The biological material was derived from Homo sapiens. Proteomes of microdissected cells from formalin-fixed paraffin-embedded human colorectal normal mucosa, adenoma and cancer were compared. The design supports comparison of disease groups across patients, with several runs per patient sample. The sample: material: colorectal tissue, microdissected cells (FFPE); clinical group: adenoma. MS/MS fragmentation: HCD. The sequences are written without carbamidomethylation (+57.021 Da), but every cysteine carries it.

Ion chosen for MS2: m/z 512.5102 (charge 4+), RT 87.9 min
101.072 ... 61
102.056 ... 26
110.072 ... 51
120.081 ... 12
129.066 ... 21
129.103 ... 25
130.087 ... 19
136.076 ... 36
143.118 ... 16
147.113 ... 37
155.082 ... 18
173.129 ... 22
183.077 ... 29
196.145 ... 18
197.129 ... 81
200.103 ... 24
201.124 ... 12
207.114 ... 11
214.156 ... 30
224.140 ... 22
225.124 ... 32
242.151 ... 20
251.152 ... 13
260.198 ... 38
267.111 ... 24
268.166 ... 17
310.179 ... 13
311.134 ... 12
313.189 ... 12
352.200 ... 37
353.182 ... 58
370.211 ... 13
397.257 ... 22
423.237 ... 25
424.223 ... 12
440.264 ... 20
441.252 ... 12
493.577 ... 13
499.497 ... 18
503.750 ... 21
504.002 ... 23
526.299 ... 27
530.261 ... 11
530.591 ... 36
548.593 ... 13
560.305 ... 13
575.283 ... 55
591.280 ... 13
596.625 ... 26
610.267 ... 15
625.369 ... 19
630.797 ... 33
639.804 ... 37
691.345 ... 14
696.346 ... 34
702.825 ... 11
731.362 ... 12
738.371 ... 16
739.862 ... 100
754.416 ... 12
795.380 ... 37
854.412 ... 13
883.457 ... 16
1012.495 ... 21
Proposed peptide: QLQAQSLEHEEEVEHLK (99%)
Mods: none
Elemental formula: C87H139N25O32
Monoisotopic mass: 2046.0018 Da
Matched intensity: 66%
Bond coverage: 15 of 16
Source protein: Unconventional myosin-Vb (MYO5B, Q9ULV0)
Protein positions: 1346-1362
Species: Homo sapiens
Fragment assignments:
101.072: a1+
102.056: E immonium
110.072: H immonium
129.103: y1-H2O+
130.087: y1-NH3+
147.113: y1+
173.129: int SL-CO
200.103: int QA
201.124: int SL
214.156: a2+
224.140: b2-H2O+
225.124: b2-NH3+
242.151: b2+
251.152: int HL
260.198: y2+
267.111: int EH
313.189: y5++
352.200: b3-H2O+
353.182: b3-NH3+
370.211: b3+
397.257: y3+
423.237: b4-H2O+
424.223: b4-NH3+
441.252: b4+
493.577: y12+++
526.299: y4+
575.283: y9++
625.369: y5+
630.797: y10-H2O++
639.804: y10++
696.346: y11++
702.825: b12-H2O++
739.862: y12++
754.416: y6+
795.380: y13-NH3++
883.457: y7+
1012.495: y8+